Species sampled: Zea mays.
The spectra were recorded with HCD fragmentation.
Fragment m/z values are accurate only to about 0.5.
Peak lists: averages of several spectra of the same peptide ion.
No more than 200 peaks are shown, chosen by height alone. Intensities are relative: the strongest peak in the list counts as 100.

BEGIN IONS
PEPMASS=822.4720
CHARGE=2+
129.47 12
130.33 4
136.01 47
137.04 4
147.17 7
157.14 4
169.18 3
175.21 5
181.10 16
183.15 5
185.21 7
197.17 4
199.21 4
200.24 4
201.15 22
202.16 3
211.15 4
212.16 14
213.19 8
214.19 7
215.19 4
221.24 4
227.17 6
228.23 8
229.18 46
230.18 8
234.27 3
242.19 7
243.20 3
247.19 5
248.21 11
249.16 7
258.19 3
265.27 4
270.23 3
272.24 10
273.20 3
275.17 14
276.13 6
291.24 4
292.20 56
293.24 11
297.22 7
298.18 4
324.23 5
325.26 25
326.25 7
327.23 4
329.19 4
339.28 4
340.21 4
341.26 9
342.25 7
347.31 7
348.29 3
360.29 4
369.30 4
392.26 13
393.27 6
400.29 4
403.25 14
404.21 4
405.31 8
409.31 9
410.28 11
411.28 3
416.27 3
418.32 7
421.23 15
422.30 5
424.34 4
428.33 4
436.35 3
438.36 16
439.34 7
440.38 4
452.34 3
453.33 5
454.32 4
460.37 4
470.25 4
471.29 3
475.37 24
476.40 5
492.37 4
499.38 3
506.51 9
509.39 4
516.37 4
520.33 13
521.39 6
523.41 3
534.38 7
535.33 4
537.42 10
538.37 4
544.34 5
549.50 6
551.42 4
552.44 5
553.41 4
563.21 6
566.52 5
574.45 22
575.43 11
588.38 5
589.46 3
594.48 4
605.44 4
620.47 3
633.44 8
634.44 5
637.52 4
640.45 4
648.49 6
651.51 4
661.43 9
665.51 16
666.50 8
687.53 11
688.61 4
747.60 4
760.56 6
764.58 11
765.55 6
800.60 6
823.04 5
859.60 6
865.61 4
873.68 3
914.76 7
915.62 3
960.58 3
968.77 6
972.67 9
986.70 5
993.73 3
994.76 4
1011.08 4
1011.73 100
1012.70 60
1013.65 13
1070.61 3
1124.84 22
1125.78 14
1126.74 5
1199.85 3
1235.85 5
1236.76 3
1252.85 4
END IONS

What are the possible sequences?
VEYQLPNLIVGAVTK
How sure: 0.99
Next best: none

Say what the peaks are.
y10 1011.73, y10 13C 1012.70, Imm-Y 136.01, b2 229.18, y5 475.37, a2 201.15, y11 1124.84, y6 574.45, b2-NH3 212.16, y11 13C 1125.78, b3 392.26, b4 520.33, y2 248.21, y7 687.53, y6 13C 575.43, y10++ 506.51, b5 633.44, y1 147.17, y4 418.32, y3 347.31, y8 800.60, b4 13C 521.39, y5 13C 476.40, y12-NH3 1235.85, b2-H2O 211.15, y12 1252.85, a5 605.44, a4 492.37, y7 13C 688.61, y4-H2O 400.29, b9 1070.61, y10-H2O 993.73, y12-NH3 13C 1236.76

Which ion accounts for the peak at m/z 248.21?
The ion y2 accounts for m/z 248.21: the last 2 residues (TK), charge 1+.

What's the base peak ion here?
Peak at m/z 1011.73, assigned y10: the last 10 residues (PNLIVGAVTK), charge 1+.

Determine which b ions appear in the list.
b2, b3, b4, b5 and b9.

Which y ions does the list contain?
y1, y2, y3, y4, y5, y6, y7, y8, y10, y11 and y12.